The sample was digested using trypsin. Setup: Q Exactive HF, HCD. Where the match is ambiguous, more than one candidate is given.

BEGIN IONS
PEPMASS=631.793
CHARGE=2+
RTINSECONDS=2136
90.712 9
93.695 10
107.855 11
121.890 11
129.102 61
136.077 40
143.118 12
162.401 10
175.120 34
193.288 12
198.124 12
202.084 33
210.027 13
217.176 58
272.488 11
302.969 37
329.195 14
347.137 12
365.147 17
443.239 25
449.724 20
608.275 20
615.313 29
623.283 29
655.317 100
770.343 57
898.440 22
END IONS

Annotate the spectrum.
136.077 [imm Y], 175.120 [y1], 202.084 [b2], 329.195 [y3], 347.137 [b3-H2O], 365.147 [b3], 443.239 [y4], 449.724 [y8(2+)], 608.275 [b5], 623.283 [prec-NH3(2+)], 655.317 [y6], 770.343 [y7], 898.440 [y8]

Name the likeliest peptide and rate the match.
{"NSYKDPDNPGR": "99%"}

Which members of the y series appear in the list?
y1, y3, y4, y6, y7 and y8.

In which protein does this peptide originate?
Histone acetyltransferase KAT6A (KAT6A, Q92794), residues 69 to 79.

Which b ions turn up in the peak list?
b2, b3 and b5.

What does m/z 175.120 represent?
m/z 175.120 = y1; the last residue (R), charge 1+.